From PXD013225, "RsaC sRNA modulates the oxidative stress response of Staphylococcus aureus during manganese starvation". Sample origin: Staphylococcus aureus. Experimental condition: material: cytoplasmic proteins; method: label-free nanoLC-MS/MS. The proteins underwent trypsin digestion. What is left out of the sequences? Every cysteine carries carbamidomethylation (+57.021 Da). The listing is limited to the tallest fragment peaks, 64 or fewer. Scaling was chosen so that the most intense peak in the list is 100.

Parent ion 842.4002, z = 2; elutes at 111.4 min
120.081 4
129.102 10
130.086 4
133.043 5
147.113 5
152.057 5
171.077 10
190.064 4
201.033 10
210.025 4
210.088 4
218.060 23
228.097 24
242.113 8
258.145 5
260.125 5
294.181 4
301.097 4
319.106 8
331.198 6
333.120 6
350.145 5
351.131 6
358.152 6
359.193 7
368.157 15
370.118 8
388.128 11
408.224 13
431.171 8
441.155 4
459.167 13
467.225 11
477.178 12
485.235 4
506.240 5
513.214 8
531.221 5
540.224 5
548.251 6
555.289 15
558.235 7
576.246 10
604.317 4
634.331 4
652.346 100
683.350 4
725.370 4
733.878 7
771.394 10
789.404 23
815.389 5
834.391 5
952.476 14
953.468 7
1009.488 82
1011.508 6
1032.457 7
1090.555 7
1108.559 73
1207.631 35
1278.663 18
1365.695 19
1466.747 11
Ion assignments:
- 147.11: y1 +K
- 294.18: y2 +F
- 408.22: y4 +GG
- 555.29: y5 +F
- 652.35: y6 +P
- 789.40: y7 +H
- 952.48: y8 +Y
- 1009.49: y9 +G
- 1108.56: y10 +V
- 1207.63: y11 +V
- 604.32: y11++
- 1278.66: y12 +A
- 1365.70: y13 +S
- 683.35: y13++
- 1466.75: y14 +T
- 733.88: y14++
- 218.06: b2 +GC
- 319.11: b3 +T
- 477.18: b5 +SA
- 576.25: b6 +V
- 1032.46: b10
- 129.10: y1-H2O
- 130.09: y1-NH3
- 725.37: y14-NH3++
- 301.10: b3-H2O
- 388.13: b4-H2O
- 459.17: b5-H2O
- 558.24: b6-H2O
- 190.06: a2
- 548.25: a6
- 242.11: internal TSA-H2O
- 258.15: internal SAV
- 260.13: internal TSA
- 358.15: internal GYH
- 359.19: internal TSAV
- 506.24: internal PFGGF
- 120.08: F immonium
- 133.04: C(cam) immonium
Putative peptide: GCTSAVVGYHPFGGFK
Reliability: confident, 99%
Elemental formula: C77H110N20O21S | Theoretical neutral mass: 1682.7875 Da | Intensity explained: 76% | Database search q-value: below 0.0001 | Species: Staphylococcus aureus | Observed mass: 1682.786 Da | Residues the ladder does not order: G1-C2